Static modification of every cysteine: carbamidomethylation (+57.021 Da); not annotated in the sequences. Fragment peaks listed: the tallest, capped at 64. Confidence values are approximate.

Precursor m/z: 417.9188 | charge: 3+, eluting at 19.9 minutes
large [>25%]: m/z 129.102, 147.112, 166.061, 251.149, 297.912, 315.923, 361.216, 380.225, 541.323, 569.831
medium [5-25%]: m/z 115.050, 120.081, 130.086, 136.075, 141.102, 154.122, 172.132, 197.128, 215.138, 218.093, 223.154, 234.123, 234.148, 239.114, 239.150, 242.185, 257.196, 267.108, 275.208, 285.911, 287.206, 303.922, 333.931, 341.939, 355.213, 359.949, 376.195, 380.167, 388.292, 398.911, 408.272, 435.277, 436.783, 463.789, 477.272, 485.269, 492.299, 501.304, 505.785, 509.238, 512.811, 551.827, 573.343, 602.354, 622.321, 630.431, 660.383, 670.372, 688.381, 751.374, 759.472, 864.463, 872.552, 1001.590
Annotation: {"147.11": "y(1)", "275.21": "y(2)", "388.29": "y(3)", "630.43": "y(4)", "759.47": "y(5)", "872.55": "y(6)", "436.78": "y(6)(2+)", "1001.59": "y(7)", "501.30": "y(7)(2+)", "569.83": "y(8)(2+)", "380.23": "y(8)(3+)", "251.15": "b(2)", "622.32": "b(5)", "864.46": "b(6)", "129.10": "y(1)-H2O", "130.09": "y(1)-NH3", "257.20": "y(2)-H2O", "492.30": "y(7)-H2O(2+)", "223.15": "a(2)", "485.27": "int. LEK[+114.0429]", "509.24": "int. HELE"}
Rank 1: IHELEK[+114.0429]IKK (0.99)
Modifications: a diglycine remnant of ubiquitin on K6
Calculated monoisotopic mass: 1250.7347 Da
Explained intensity: 42%
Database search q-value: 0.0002
Observed mass: 1250.735 Da
Stretches of unproven order: none

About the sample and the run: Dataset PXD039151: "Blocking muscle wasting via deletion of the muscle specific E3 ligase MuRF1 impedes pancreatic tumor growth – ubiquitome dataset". Source species: Mus musculus. Experimental condition: material: tibialis anterior muscle (pooled); extract: diGly (K-ε-GG) ubiquitin remnant peptide enrichment. Proteins were subjected to digestion with trypsin. Fragmentation by HCD; spectra measured on Orbitrap Fusion Lumos.